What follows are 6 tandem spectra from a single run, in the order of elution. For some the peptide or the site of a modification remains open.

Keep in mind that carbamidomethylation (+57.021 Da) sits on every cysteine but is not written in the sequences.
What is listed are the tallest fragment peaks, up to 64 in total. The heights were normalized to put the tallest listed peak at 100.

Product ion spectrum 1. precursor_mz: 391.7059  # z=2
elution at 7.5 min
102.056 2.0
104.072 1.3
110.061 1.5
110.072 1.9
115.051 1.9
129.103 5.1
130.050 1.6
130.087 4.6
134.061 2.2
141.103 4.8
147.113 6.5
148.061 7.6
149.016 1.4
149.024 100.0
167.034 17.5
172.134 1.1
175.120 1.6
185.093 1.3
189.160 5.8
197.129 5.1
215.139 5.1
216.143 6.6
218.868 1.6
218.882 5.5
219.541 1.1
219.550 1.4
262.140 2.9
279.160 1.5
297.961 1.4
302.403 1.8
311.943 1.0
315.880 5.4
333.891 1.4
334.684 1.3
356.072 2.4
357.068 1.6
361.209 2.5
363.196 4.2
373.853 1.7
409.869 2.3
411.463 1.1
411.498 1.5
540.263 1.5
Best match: no confident match

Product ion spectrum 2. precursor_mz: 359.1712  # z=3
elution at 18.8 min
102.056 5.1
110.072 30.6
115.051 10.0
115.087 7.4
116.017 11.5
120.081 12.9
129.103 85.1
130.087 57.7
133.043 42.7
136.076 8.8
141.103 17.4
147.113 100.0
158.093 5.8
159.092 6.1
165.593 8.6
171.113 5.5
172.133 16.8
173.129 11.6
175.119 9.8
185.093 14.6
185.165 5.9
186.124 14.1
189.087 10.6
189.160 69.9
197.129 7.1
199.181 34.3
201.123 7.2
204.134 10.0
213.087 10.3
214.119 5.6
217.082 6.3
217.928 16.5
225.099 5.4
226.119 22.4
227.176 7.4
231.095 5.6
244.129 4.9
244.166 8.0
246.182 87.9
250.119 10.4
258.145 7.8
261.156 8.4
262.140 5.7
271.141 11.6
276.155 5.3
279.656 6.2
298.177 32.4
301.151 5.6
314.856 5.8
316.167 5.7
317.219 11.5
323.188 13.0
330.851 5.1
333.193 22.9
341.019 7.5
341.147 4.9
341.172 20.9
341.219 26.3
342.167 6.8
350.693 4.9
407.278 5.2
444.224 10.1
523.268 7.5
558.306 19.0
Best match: DK(+114.04)CPQWK (confidence 0.50)
Peak labels: y1 = 147.113, y2 = 333.193, y4 = 558.306, y4(2+) = 279.656, y1-H2O = 129.103, y1-NH3 = 130.087, y2-NH3 = 316.167, y3-NH3 = 444.224, y4-NH3(2+) = 271.141, b2-NH3 = 341.147, Imm-C(cam) = 133.043, Imm-W = 159.092

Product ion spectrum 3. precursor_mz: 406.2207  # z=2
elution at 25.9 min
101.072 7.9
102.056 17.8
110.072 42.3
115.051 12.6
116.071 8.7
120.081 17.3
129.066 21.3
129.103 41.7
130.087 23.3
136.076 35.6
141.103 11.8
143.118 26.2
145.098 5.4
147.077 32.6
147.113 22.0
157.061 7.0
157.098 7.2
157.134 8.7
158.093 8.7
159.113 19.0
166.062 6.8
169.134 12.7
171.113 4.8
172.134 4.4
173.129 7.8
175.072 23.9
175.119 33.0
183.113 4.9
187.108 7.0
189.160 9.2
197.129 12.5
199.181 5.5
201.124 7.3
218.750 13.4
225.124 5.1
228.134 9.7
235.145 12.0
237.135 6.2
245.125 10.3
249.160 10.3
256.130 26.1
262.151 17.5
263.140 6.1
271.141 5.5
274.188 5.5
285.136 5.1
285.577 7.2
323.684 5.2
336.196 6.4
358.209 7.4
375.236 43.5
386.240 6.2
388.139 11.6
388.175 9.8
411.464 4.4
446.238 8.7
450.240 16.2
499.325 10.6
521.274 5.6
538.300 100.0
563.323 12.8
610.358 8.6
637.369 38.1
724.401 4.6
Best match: SSVYLSR (confidence 0.98)
Backbone bonds with an ion: 6 of 6
Order not fixed by the main ion series: none
Peak labels: y1 = 175.119, y2 = 262.151, y3 = 375.236, y4 = 538.300, y5 = 637.369, y6 = 724.401, b2 = 175.072, y1-NH3 = 158.093, y2-NH3 = 245.125, y3-NH3 = 358.209, y4-NH3 = 521.274, b2-H2O = 157.061, b3-H2O = 256.130, a2 = 147.077, SV-CO internal = 159.113, LS-CO internal = 173.129, LS-H2O internal = 183.113, SV internal = 187.108, LS internal = 201.124, VY-CO internal = 235.145, VY internal = 263.140, Imm-Y = 136.076

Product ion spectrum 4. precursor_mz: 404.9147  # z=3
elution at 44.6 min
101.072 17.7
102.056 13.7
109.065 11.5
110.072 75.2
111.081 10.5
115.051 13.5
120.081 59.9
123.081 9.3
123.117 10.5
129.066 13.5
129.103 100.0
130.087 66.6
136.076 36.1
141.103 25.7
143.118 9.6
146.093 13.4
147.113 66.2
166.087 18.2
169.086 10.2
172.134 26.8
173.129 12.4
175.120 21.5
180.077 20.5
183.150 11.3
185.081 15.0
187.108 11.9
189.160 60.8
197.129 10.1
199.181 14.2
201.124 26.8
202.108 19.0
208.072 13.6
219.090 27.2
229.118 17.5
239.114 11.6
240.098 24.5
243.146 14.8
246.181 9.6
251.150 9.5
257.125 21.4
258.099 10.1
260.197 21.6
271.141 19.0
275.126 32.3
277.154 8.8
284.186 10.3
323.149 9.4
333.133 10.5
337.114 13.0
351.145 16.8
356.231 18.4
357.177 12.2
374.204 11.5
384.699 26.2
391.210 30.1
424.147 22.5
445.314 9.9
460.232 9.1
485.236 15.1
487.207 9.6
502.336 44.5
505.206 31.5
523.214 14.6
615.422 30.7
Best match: VEQQILK(+114.04)LK (confidence 0.95)
Backbone bonds with an ion: 7 of 8
Order not fixed by the main ion series: V1-E2
Peak labels: y1 = 147.113, y2 = 260.197, y3 = 502.336, y4 = 615.422, b2 = 229.118, b3 = 357.177, b4 = 485.236, y1-H2O = 129.103, y1-NH3 = 130.087, a2 = 201.124, Imm-Q = 101.072, Imm-E = 102.056

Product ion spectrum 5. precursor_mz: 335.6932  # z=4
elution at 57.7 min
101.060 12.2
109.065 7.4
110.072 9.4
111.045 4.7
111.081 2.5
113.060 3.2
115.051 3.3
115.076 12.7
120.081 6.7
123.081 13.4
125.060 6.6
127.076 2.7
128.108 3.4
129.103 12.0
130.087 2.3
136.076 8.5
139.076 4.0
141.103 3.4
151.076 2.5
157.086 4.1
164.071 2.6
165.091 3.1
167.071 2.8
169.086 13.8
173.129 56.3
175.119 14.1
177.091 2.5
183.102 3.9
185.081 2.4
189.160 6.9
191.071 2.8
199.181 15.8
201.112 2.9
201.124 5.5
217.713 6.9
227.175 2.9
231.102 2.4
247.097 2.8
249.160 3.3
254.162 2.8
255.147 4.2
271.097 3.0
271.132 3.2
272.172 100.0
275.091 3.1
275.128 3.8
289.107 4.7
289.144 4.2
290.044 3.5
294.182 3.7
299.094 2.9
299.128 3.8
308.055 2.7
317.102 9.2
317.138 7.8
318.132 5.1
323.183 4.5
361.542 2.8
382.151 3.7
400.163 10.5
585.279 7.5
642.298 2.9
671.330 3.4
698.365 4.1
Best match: no peptide assigned

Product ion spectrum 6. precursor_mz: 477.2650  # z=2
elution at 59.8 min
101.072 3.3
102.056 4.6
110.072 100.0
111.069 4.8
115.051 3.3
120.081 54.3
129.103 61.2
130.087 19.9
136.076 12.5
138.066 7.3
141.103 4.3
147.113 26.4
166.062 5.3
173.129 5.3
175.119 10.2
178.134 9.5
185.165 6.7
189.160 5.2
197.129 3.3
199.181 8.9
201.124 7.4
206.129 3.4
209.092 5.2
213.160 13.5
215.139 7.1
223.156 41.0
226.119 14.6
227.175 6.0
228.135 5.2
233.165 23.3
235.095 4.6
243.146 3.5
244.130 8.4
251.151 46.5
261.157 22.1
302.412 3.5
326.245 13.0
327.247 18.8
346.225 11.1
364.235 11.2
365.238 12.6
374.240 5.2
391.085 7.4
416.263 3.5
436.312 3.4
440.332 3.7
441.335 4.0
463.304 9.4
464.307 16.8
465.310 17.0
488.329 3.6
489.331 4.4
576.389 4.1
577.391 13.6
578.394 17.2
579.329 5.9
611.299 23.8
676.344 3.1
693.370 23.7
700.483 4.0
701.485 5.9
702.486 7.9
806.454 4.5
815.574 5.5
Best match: FLNYQLR (confidence 0.80)
Peak labels: y1 = 175.119, y3 = 416.263, y4 = 579.329, y5 = 693.370, y6 = 806.454, b2 = 261.157, y5-NH3 = 676.344, b2-H2O = 243.146, a2 = 233.165, Imm-Q = 101.072, Imm-F = 120.081, Imm-Y = 136.076

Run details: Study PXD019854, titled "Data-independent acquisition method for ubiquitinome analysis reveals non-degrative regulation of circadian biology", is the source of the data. The origin of the sample is Homo sapiens. Lysis in SDC buffer, reduction/alkylation, trypsin/LysC digestion; basic reversed-phase fractionation into 96 fractions concatenated into pools; K-ε-GG antibody diGly enrichment; nanoLC (50 cm C18) on Q Exactive HF-X, DDA Top12 HCD for library. Sample conditions: strain: U2OS; material: cells; treatment: MG132 (proteasome inhibitor); dose: 10 µM; time: 4 h; medium: DMEM with 10% fetal bovine serum; extract: diGly (K-ε-GG) antibody enrichment; fraction: pool P1. Protein cleavage by trypsin. Ion dissociation was performed by HCD.